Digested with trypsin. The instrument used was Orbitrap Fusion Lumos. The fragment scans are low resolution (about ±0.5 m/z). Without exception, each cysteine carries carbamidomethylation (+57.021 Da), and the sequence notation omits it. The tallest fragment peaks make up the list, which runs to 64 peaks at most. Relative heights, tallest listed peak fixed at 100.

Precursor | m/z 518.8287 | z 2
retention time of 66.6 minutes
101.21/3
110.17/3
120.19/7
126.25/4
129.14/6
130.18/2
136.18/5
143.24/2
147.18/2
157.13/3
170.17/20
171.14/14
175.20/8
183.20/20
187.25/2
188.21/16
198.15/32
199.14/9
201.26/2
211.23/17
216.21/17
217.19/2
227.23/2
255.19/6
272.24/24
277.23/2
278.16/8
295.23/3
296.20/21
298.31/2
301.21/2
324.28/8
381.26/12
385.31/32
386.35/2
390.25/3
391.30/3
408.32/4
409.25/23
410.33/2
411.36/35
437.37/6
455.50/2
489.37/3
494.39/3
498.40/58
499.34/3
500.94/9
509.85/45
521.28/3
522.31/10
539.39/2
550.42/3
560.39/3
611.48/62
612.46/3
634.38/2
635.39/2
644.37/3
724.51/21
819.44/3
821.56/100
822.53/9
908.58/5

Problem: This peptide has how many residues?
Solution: 9 residues long.

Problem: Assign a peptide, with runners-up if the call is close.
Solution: QSPLLLIPR - very high

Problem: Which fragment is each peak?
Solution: 175.20 y1; 272.24 y2; 385.31 y3; 498.40 y4; 611.48 y5; 724.51 y6; 821.56 y7; 411.36 y7++; 908.58 y8; 216.21 b2; 539.39 b5; 157.13 y1-H2O; 255.19 y2-NH3; 198.15 b2-H2O; 295.23 b3-H2O; 296.20 b3-NH3; 408.32 b4-H2O; 409.25 b4-NH3; 521.28 b5-H2O; 522.31 b5-NH3; 634.38 b6-H2O; 101.21 a1; 188.21 a2; 509.85 prec-H2O++; 386.35 y3 isotope; 410.33 b4-NH3 isotope; 499.34 y4 isotope; 612.46 y5 isotope; 822.53 y7 isotope

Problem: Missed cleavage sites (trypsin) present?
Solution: The peptide contains none.

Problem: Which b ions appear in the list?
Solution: b2 and b5.

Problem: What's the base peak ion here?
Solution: The m/z 821.56 peak is y7, meaning the last 7 residues (PLLLIPR), charge 1+.

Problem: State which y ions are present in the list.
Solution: y1, y2, y3, y4, y5, y6, y7 and y8.